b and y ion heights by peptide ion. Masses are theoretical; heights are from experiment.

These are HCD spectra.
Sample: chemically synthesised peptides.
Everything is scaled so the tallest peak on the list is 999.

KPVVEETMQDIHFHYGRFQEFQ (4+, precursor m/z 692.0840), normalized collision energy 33
147.076	999	y1+
226.155	170	b2+
294.145	210	y2+
325.223	250	b3+
341.692	30	b6++
392.216	60	b7++
423.187	20	y3+
424.292	280	b4+
537.754	20	y8++
553.334	250	b5+
579.279	30	b10++
606.283	30	y9++
679.817	20	y10++
682.377	410	b6+
695.320	20	y16+++
704.350	100	b12++
748.347	130	y11++
777.885	50	b13++
781.348	80	y18+++
781.716	110	b19+++
783.425	599	b7+
804.889	120	y12++
824.730	549	b20+++
846.414	80	b14++
862.402	200	y13++
873.753	160	b21+++
911.437	120	y7+
914.465	120	b8+
926.432	150	y14++
927.946	30	b15++
991.952	90	y15++
1042.476	40	y16++
1074.500	150	y8+
1157.551	70	b10+
1171.518	30	y18++
1211.559	90	y9+
1221.053	30	y19++
1236.592	30	b20++
1270.635	30	b11+
1358.628	30	y10+

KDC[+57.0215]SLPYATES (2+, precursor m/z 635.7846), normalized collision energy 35
106.050	160	y1+
235.092	70	y2+
244.129	110	b2+
336.140	100	y3+
351.168	210	b6++
404.160	80	b3+
407.177	40	y4+
468.218	30	b8++
491.192	70	b4+
518.742	40	b9++
604.276	999	b5+
667.293	170	y6+
701.329	90	b6+
864.392	480	b7+
935.429	300	b8+
1036.477	80	b9+

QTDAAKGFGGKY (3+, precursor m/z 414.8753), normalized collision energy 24
182.081	220	y1+
212.613	60	y4++
230.114	60	b2+
286.147	50	y5++
310.176	40	y2+
314.658	40	y6++
367.198	50	y3+
378.706	350	y7++
414.224	999	y8++
424.219	500	y4+
449.743	589	y9++
487.215	20	b5+
507.256	969	y10++
531.272	160	b11++
557.780	220	y11++
571.287	70	y5+
628.309	290	y6+
756.404	30	y7+
827.441	10	y8+

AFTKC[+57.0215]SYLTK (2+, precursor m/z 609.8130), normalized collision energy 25
147.113	220	y1+
219.113	300	b2+
248.160	400	y2+
320.160	150	b3+
361.245	90	y3+
448.255	30	b4+
450.236	160	y7++
486.236	10	b8++
500.760	999	y8++
524.308	50	y4+
536.760	50	b9++
574.294	320	y9++
608.286	60	b5+
611.340	120	y5+
695.318	30	b6+
771.371	559	y6+
858.381	90	b7+
899.466	250	y7+
971.466	180	b8+
1000.513	450	y8+
1072.513	120	b9+

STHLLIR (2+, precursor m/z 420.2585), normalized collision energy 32
175.119	240	y1+
189.087	50	b2+
288.203	100	y2+
326.146	180	b3+
326.219	929	y5++
376.742	90	y6++
401.287	569	y3+
439.230	60	b4+
514.371	999	y4+
552.314	30	b5+
651.430	350	y5+
752.478	10	y6+

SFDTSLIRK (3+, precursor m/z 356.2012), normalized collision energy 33
147.113	180	y1+
235.108	210	b2+
265.195	50	y4++
303.214	190	y2+
308.711	120	y5++
350.135	20	b3+
359.235	120	y6++
416.298	529	y3+
416.748	70	y7++
529.382	470	y4+
616.414	999	y5+
717.462	230	y6+
832.489	150	y7+

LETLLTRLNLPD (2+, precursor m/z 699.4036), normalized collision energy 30
134.045	50	y1+
231.098	999	y2+
243.134	220	b2+
344.182	200	y3+
457.266	40	b4+
571.309	20	y5+
671.397	40	b6+
727.410	30	y6+
827.499	50	b7+
828.457	200	y7+
940.583	30	b8+
941.541	180	y8+
1054.625	270	y9+
1155.673	170	y10+
1167.710	410	b10+

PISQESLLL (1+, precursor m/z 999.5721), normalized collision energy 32
211.144	739	b2+
245.186	94	y2+
298.176	239	b3+
426.235	437	b4+
555.277	759	b5+
642.309	999	b6+
755.393	864	b7+
868.477	479	b8+